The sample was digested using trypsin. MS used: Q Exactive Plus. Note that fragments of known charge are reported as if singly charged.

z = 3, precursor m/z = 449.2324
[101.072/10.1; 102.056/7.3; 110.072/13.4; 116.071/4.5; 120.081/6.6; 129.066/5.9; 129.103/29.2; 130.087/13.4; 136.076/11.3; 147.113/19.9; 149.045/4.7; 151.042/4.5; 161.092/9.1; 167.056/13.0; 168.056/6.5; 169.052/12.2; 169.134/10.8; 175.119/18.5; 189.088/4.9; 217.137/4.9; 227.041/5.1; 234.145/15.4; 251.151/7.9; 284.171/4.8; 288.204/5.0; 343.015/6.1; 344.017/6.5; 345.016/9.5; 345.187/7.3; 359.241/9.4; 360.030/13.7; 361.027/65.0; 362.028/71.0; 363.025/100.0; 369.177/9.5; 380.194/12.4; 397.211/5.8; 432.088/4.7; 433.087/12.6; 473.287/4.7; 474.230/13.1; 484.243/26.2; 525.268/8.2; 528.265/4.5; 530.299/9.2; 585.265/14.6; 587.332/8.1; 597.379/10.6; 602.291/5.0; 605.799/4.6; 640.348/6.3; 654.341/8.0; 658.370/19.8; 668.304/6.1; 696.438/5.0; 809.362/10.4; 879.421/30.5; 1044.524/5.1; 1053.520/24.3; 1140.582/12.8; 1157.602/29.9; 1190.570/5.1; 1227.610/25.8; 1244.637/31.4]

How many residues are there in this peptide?
Length: 12 residues.

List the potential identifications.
{"TSLRDENGNAIR": "secure"}

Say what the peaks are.
102.056 is imm E | 161.092 is a2 | 175.119 is y1 | 189.088 is b2 | 288.204 is y2 | 359.241 is y3 | 473.287 is y4 | 1044.524 is y9 | 1140.582 is y10-NH3 | 1157.602 is y10 | 1227.610 is y11-NH3 | 1244.637 is y11

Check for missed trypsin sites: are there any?
1 (after R4).

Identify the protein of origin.
N-ethylmaleimide reductase (nemA, A0A144C706), residues 132 to 143; it is shared, with other genes numbering 8.

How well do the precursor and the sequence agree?
Calculated m/z: 449.2321; error: +0.6 ppm.